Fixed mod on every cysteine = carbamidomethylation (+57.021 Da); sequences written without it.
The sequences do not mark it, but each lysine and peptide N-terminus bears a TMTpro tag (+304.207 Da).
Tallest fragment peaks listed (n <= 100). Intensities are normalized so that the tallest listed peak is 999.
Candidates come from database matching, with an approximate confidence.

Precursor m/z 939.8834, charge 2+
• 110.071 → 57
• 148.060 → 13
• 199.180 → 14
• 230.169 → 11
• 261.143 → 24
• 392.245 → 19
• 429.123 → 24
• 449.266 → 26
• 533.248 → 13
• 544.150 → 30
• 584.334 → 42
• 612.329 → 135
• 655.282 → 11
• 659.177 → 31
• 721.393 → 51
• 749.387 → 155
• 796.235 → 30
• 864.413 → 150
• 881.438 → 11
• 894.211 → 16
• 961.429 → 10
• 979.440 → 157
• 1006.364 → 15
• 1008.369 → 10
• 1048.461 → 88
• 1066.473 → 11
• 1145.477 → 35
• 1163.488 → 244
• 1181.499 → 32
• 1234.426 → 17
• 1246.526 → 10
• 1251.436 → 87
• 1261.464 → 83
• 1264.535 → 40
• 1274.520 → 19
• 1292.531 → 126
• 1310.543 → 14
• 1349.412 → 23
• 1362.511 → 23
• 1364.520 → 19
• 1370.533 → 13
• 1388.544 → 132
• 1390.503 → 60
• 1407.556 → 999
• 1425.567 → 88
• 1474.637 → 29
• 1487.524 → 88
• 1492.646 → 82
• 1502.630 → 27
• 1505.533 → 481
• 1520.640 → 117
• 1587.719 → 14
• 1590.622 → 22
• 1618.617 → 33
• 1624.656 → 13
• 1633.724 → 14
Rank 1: SGYHDDS[Phospho]DEDLLE
Estimated confidence: confident
Mods: phosphorylation on S7; Chemical formula: C69[13C]7H113N16[15N]2O35P; Monoisotopic mass: 1877.7529 Da; Precursor mass error: -0.3 ppm; Bonds covered: 11 of 12; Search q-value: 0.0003; Measured neutral mass: 1877.752 Da; Order taken from the database: S7-D8
Assigned peaks:
imm. H	110.07
y1	148.06
y2	261.14
b1	392.25
b2	449.27
a3	584.33
b3	612.33
a4	721.39
b4	749.39
b5	864.41
b6-H2O	961.43
b6	979.44
b7-H3PO4	1048.46
b8-H3PO4	1163.49
b8	1261.46
b9-H3PO4	1292.53
a9	1362.51
b9	1390.50
b10-H3PO4	1407.56
y12	1487.52
b10	1505.53
b11-H3PO4	1520.64
a11	1590.62
b11	1618.62
b12-H3PO4	1633.72

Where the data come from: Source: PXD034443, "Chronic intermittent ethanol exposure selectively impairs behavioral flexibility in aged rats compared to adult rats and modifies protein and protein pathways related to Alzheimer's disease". Source species: Rattus norvegicus. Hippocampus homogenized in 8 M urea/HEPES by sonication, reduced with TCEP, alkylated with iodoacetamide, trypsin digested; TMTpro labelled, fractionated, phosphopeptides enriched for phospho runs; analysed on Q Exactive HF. Sample conditions: material: hippocampus; time: young adult (8 weeks old at start); extract: phosphopeptide enrichment; tmt mix: ethanol gavage and water gavage rats; fraction: 3. enzyme=trypsin. Tandem mass spectra were obtained on Q Exactive HF.